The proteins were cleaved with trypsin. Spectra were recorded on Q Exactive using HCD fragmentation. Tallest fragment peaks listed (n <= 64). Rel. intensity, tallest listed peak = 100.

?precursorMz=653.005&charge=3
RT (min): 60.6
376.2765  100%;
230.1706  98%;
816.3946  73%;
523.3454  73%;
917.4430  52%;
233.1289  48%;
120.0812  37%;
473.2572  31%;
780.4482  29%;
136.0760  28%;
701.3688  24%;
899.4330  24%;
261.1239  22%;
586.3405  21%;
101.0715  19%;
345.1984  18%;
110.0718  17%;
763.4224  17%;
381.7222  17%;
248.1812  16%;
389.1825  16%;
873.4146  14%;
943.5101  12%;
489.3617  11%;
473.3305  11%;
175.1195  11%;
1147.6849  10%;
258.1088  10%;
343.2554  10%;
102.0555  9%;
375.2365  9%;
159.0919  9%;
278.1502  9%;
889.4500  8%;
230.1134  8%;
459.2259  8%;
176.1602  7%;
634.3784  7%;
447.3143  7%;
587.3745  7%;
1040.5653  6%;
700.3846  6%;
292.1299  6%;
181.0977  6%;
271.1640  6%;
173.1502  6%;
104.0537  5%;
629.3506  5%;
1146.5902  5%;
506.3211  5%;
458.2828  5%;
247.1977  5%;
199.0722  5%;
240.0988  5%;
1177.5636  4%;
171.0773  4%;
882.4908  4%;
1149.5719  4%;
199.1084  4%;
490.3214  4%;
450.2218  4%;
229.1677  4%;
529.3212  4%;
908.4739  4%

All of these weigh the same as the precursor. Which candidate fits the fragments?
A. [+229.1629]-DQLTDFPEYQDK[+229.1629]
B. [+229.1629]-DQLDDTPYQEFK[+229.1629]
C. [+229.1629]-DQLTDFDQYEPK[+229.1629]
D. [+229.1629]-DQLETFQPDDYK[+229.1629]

Answer: B
b and y ions matched: 4 for A, 12 for B, 5 for C and 4 for D.

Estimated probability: 99%
Annotation: y1 at 376.2765 | tag ion at 230.1706 | b5 at 816.3946 | y2 at 523.3454 | b6 at 917.4430 | PY-CO internal at 233.1289 | imm F at 120.0812 | b2 at 473.2572 | y4 at 780.4482 | imm Y at 136.0760 | b4 at 701.3688 | b6-H2O at 899.4330 | PY internal at 261.1239 | b3 at 586.3405 | imm Q at 101.0715 | b1 at 345.1984 | y4-NH3 at 763.4224 | y4-H2O 2+ at 381.7222 | PYQ internal at 389.1825 | y5 at 943.5101 | QE internal at 258.1088 | imm E at 102.0555 | a6 at 889.4500 | QE-CO internal at 230.1134 | y3-H2O at 634.3784 | y6 at 1040.5653 | YQ internal at 292.1299 | TP-H2O internal at 181.0977 | y2-NH3 at 506.3211 | QE-H2O internal at 240.0988 | b8 at 1177.5636 | a8 at 1149.5719 | TP internal at 199.1084